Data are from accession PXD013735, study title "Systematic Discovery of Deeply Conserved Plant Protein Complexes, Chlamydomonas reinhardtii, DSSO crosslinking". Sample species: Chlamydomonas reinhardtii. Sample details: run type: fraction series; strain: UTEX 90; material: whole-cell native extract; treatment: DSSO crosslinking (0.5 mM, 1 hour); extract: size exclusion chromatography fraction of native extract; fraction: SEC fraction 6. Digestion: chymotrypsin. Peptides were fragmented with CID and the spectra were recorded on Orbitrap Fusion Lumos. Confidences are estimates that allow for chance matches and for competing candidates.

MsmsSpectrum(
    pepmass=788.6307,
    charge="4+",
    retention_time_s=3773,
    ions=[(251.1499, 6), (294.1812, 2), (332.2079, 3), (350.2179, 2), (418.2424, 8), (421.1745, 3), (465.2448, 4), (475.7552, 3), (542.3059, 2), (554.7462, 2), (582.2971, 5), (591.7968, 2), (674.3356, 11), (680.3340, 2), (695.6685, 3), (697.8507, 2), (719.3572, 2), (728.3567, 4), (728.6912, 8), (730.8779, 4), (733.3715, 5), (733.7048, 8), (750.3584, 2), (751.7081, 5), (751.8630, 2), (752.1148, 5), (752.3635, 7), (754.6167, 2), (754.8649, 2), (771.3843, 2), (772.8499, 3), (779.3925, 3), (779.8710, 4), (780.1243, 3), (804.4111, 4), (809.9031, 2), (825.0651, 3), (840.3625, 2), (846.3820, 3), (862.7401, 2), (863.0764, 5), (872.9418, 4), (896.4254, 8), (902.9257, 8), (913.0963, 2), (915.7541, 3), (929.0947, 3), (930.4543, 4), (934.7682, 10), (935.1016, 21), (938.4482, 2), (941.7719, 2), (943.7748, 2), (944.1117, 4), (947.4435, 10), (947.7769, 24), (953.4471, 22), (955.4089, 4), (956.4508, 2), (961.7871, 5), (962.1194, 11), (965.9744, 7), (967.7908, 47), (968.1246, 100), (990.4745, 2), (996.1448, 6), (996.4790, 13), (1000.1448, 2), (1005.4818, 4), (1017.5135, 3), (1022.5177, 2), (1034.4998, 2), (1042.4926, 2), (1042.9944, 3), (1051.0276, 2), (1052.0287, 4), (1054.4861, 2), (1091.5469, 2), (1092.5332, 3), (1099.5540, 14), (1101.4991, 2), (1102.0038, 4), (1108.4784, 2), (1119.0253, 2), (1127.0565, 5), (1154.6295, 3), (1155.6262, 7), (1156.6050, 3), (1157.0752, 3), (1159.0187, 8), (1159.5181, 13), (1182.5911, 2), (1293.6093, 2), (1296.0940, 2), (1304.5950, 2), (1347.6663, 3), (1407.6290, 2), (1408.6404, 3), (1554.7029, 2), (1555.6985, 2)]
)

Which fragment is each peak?
968.1246 y26³⁺ iso1 | 967.7908 y26³⁺ | 953.4471 b26³⁺ | 935.1016 y25³⁺ iso1 | 1099.5540 y20²⁺ | 996.4790 b27³⁺ iso1 | 1159.5181 b21²⁺ iso1 | 674.3356 y12²⁺ | 934.7682 y25³⁺ | 1159.0187 b21²⁺ | 733.7048 y20³⁺ iso1 | 896.4254 y24³⁺ | 902.9257 b16²⁺ | 418.2424 y7²⁺ | 965.9744 y17²⁺ | 251.1499 b2 | 996.1448 b27³⁺ | 582.2971 y15³⁺ | 733.3715 y20³⁺ | 863.0764 y23³⁺ iso1 | 930.4543 y16²⁺ | 872.9418 y15²⁺ | 730.8779 y13²⁺ | 465.2448 b4 | 804.4111 y14²⁺ | 1005.4818 y27³⁺ | 1102.0038 b20²⁺ iso1 | 846.3820 b15²⁺ | 1347.6663 y12 | 332.2079 b3-H2O | 475.7552 y8²⁺ | 915.7541 b25³⁺ | 772.8499 b14²⁺ | 1408.6404 b13 iso1 | 1407.6290 b13 | 680.3340 b6 | 294.1812 y2 | 350.2179 b3 | 1101.4991 b20²⁺ | 840.3625 b7 | 1051.0276 y19²⁺ | 862.7401 y23³⁺ | 554.7462 b10²⁺ | 1022.5177 y18²⁺ | 771.3843 y21³⁺ | 1108.4784 b10 | 1293.6093 y23²⁺

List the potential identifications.
HIVDTNC[Carbamidomethyl]NPGLADHFIPANDDARNSIKF (secure)

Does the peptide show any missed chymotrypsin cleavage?
After L11 and F15; 2 in total.

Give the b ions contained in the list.
b2, b3, b4, b6, b7, b10, b13, b14, b15, b16, b20, b21, b25, b26 and b27.